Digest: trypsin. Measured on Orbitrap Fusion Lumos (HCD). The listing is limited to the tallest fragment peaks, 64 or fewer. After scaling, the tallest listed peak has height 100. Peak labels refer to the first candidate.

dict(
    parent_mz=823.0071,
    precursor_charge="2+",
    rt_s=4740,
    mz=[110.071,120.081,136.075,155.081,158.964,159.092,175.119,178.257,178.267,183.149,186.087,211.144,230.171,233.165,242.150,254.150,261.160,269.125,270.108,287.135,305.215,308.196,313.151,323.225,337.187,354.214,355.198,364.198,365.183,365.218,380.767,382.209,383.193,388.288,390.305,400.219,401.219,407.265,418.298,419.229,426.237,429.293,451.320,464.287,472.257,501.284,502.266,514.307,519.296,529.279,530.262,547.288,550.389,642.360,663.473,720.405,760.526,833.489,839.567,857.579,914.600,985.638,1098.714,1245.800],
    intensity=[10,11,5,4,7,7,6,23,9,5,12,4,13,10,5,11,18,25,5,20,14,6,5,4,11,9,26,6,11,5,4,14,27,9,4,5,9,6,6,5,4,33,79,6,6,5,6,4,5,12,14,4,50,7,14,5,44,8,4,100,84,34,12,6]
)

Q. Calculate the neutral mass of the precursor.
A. In daltons, 1644.000, from (m/z − 1.00728) × 2.

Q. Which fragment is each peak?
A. y(1) 451.320, y(2) 550.389, y(3) 663.473, y(4) 760.526, y(5) 857.579, y(6) 914.600, y(7) 985.638, y(8) 1098.714, y(9) 1245.800, b(2) 186.087, b(3) 287.135, b(4) 400.219, b(5) 547.288, b(3)-H2O 269.125, b(3)-NH3 270.108, b(4)-H2O 382.209, b(4)-NH3 383.193, b(5)-H2O 529.279, b(5)-NH3 530.262, b(6)-H2O 642.360, a(5) 519.296, internal-GP 155.081, internal-PL-CO 183.149, internal-PL 211.144, internal-IF-CO 233.165, internal-LAG 242.150, internal-IF 261.160, internal-PPL 308.196, internal-GPPL 365.218, internal-PPLV 407.265, internal-GTIF 419.229, F immonium 120.081, cleaved tag 305.215

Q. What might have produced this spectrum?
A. QGTIFLAGPPLVK(tmtpro) (firm)

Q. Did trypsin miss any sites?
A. No.